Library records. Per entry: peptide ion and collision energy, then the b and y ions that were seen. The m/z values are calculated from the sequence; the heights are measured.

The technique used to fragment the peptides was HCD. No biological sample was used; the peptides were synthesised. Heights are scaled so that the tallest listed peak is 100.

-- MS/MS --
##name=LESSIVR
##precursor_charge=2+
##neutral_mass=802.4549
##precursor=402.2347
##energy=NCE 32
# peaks
175.119=31 (y1)
243.134=18 (b2)
274.187=8 (y2)
387.271=4 (y3)
474.303=12 (y4)
561.336=100 (y5)
690.378=42 (y6)

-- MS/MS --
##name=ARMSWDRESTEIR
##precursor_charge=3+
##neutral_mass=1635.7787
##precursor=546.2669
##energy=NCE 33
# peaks
175.119=27 (y1)
228.146=4 (b2)
288.203=73 (y2)
359.186=2 (b3)
417.246=3 (y3)
445.738=35 (y7²⁺)
452.216=8 (b7²⁺)
503.252=5 (y8²⁺)
516.738=4 (b8²⁺)
518.293=6 (y4)
560.254=2 (b9²⁺)
596.291=5 (y9²⁺)
605.325=13 (y5)
610.777=10 (b10²⁺)
632.297=5 (b5)
639.807=15 (y10²⁺)
675.299=100 (b11²⁺)
705.328=28 (y11²⁺)
731.841=9 (b12²⁺)
734.368=10 (y6)
747.324=19 (b6)

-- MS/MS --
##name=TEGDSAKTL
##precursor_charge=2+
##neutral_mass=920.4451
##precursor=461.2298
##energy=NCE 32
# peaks
132.102=16 (y1)
231.098=100 (b2)
233.150=28 (y2)
288.119=7 (b3)
361.245=40 (y3)
403.146=4 (b4)
432.282=12 (y4)
490.178=3 (b5)
519.314=25 (y5)
634.341=8 (y6)
689.310=6 (b7)
691.362=88 (y7)
790.358=4 (b8)
820.405=13 (y8)

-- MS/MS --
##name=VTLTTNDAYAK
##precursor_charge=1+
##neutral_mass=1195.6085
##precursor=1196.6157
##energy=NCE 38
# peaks
147.113=56 (y1)
201.123=96 (b2)
218.150=100 (y2)
314.207=11 (b3)
381.213=84 (y3)
415.255=24 (b4)
452.250=62 (y4)
567.277=27 (y5)
681.320=23 (y6)
745.373=12 (b7)
782.368=16 (y7)
883.416=6 (y8)

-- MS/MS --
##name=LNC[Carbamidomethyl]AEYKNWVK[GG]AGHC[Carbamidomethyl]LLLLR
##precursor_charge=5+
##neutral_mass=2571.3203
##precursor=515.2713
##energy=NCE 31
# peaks
175.119=28 (y1)
228.134=18 (b2)
288.203=15 (y2)
388.165=9 (b3)
401.287=40 (y3)
432.252=6 (y10³⁺)
459.202=3 (b4)
462.776=15 (y7²⁺)
491.287=17 (y8²⁺)
514.371=34 (y4)
526.805=38 (y9²⁺)
527.301=22 (y12³⁺)
565.315=4 (y13³⁺)
608.014=14 (y14³⁺)
627.455=22 (y5)
647.874=100 (y10²⁺)
662.368=21 (y15³⁺)
697.408=21 (y11²⁺)
705.382=13 (y16³⁺)
729.061=29 (y17³⁺)
782.405=10 (y18³⁺)
787.486=24 (y6)
790.448=13 (y12²⁺)
847.470=19 (y13²⁺)
981.566=13 (y8)
993.446=4 (b8)
1052.603=6 (y9)

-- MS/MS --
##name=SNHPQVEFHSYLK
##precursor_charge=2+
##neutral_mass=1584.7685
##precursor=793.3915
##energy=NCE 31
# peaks
147.113=14 (y1)
202.082=4 (b2)
260.197=18 (y2)
339.141=97 (b3)
423.260=17 (y3)
436.194=3 (b4)
510.292=25 (y4)
538.749=17 (b9²⁺)
564.253=9 (b5)
582.265=35 (b10²⁺)
624.325=24 (y10²⁺)
647.351=21 (y5)
663.321=9 (b6)
663.797=12 (b11²⁺)
692.854=19 (y11²⁺)
720.339=9 (b12²⁺)
749.875=1 (y12²⁺)
792.363=11 (b7)
794.420=26 (y6)
923.462=14 (y7)
939.432=17 (b8)
1022.531=13 (y8)
1076.491=7 (b9)
1150.589=8 (y9)
1163.523=3 (b10)
1247.642=100 (y10)

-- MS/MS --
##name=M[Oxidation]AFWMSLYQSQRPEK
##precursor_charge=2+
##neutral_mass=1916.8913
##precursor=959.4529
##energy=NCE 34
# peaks
147.113=22 (y1)
219.080=60 (b2)
366.148=92 (b3)
373.208=16 (y3)
552.228=17 (b4)
744.400=42 (y6)
776.882=17 (y12²⁺)
850.417=11 (y13²⁺)
872.458=39 (y7)
1035.522=53 (y8)
1148.606=27 (y9)
1235.638=100 (y10)
1366.678=85 (y11)
1552.758=41 (y12)